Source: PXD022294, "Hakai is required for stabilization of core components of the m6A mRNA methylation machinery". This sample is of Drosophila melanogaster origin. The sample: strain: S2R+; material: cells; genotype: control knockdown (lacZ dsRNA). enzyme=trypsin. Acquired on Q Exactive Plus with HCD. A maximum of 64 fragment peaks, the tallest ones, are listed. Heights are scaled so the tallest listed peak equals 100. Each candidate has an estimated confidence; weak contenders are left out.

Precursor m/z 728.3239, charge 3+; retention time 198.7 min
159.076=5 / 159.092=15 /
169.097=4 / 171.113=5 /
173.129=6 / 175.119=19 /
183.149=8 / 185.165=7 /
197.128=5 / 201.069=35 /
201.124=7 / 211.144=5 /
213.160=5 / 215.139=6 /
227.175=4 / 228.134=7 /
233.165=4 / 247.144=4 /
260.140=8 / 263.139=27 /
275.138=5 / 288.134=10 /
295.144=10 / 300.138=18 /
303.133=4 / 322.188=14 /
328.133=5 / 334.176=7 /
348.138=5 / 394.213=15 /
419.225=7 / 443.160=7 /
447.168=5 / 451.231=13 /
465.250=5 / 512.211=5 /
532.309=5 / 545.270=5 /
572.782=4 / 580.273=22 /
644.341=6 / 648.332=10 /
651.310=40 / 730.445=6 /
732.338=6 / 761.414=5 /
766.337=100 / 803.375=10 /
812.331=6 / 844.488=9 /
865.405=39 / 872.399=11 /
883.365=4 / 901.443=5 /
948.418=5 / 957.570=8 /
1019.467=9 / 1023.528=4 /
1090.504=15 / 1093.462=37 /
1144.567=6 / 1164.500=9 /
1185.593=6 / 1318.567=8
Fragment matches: y1 = 175.119, y2 = 322.188, y3 = 451.231, y4 = 580.273, y5 = 651.310, y6 = 766.337, y7 = 865.405, y8 = 1093.462, y9 = 1164.500, y14(2+) = 948.418, b2 = 288.134, b4 = 545.270, b5 = 644.341, b6 = 872.399, b7 = 1019.467, b8 = 1090.504, b9 = 1318.567, a2 = 260.140, int(VC[Nethylmaleimide]-CO) = 300.138, int(VC[Nethylmaleimide]) = 328.133, int(C[Nethylmaleimide]VD) = 443.160, int(C[Nethylmaleimide]FA) = 447.168, immonium W = 159.092
Rank 1: TWKEVC[Nethylmaleimide]FAC[Nethylmaleimide]VDAEEFR - secure, 99%
PTMs: N-ethylmaleimide on C6 and N-ethylmaleimide on C9; Calculated monoisotopic mass: 2181.9500 Da; Precursor error: -0.0 ppm; Source protein: Clathrin heavy chain (Chc, P29742); Residues: 1253-1268; Organism: Drosophila melanogaster
Likely also present: HDSTAWNASGSILNTLQQLK (3+), giving b5 = 512.211, y6 = 730.445, b7 = 812.331, y7 = 844.488, b8 = 883.365, y8 = 957.570